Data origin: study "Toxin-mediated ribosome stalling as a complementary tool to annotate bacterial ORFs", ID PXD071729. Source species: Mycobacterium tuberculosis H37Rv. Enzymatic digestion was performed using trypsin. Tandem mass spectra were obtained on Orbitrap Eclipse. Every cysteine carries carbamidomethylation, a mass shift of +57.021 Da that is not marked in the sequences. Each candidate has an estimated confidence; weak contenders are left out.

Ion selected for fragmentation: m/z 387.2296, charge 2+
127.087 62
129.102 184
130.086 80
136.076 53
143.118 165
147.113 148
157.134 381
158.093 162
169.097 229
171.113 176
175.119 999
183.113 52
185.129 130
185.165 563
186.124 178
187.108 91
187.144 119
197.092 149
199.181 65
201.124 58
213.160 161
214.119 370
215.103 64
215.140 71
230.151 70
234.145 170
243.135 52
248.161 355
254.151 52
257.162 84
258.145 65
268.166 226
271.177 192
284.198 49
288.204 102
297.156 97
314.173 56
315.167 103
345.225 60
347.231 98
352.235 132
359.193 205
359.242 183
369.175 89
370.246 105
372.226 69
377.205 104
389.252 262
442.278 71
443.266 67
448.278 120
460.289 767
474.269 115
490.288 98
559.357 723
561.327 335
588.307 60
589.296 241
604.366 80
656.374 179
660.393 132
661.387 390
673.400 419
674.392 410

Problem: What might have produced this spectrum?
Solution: VDVTALR (0.99)

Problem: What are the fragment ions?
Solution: y1 at 175.119 | y4 at 460.289 | y5 at 559.357 | y2-NH3 at 271.177 | y3 at 359.242 | y6-H2O at 656.374 | y1-NH3 at 158.093 | b2-H2O at 197.092 | y2 at 288.204 | a2 at 187.108 | y4-H2O at 442.278 | y4-NH3 at 443.266 | b2 at 215.103 | b3 at 314.173
Likely also present: IVALETK (2+, m/z 387.24): y1 at 147.113 | b2 at 213.160 | y2 at 248.161 | b3 at 284.198 | y3 at 377.205 | y4 at 490.288 | y5 at 561.327 | y6 at 660.393